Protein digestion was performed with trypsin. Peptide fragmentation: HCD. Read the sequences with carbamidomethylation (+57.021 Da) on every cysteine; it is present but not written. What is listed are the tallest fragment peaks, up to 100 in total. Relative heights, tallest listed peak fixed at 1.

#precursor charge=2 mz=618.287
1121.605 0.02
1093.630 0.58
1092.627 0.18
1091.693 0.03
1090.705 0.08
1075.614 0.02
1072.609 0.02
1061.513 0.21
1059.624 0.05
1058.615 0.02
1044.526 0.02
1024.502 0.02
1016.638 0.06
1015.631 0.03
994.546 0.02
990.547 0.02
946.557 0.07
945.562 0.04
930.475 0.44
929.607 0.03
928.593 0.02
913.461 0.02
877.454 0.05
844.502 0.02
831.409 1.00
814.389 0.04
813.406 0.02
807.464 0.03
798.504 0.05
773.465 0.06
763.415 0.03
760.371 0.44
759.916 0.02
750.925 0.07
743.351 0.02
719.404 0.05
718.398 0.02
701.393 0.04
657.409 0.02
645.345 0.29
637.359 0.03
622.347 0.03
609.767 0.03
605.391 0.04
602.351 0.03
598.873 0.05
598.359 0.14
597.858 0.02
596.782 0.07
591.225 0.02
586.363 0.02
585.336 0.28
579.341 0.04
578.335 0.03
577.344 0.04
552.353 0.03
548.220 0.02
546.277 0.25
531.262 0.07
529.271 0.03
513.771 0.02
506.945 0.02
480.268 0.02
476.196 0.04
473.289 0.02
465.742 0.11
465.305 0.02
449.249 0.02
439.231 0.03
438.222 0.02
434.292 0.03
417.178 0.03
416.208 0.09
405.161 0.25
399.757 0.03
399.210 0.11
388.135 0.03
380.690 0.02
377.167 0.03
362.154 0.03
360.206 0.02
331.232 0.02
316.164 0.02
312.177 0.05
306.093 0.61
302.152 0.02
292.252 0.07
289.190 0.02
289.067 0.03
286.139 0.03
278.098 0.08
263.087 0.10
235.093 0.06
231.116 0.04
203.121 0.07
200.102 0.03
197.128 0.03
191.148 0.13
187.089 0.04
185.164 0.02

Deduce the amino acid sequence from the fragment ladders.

The neutral mass calculated from the precursor m/z 618.287 and charge 2+ is 1234.559 Da.

y series, C-terminal residue first, counted from water plus a proton (19.018):
y2 312.177: +293.159 = a gap (could be H + R, in either order)
y3 399.210: +87.033 = S
y4 546.277: +147.067 = F
y5 645.345: +99.068 = V
y6 760.371: +115.026 = D
y7 831.409: +71.038 = A
y8 930.475: +99.066 = V
y9 1061.513: +131.038 = M
From the last y ion up to MH+: 174.05 = a gap consistent with S + S

Start at 1.007 (a proton) and follow the b series from the N-terminus:
b 306.093: +305.086 = an unread stretch
b 405.161: +99.068 = V
b 476.196: +71.035 = A
b 591.225: +115.029 = D

What the steps support is <174.05>MVADVFS<293.159>; they leave the rest open.

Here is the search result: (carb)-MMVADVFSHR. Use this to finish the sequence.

- (carb)-M: calculated 174.046, observed 174.05
- HR: calculated 293.160, observed 293.159
Calculated mass 1234.559 Da; observed 1234.559 Da.

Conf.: 99%
Ions assigned: 203.121 -> internal MV-CO, 231.116 -> internal MV, 278.098 -> a2, 286.139 -> internal VAD, 302.152 -> internal MVA, 306.093 -> b2, 312.177 -> y2, 377.167 -> a3, 380.690 -> y6++, 399.210 -> y3, 405.161 -> b3, 416.208 -> y7++, 417.178 -> internal MVAD, 465.742 -> y8++, 476.196 -> b4, 531.262 -> y9++, 546.277 -> y4, 591.225 -> b5, 609.767 -> prec-NH3++, 645.345 -> y5, 743.351 -> y6-NH3, 760.371 -> y6, 813.406 -> y7-H2O, 814.389 -> y7-NH3, 831.409 -> y7, 930.475 -> y8, 1061.513 -> y9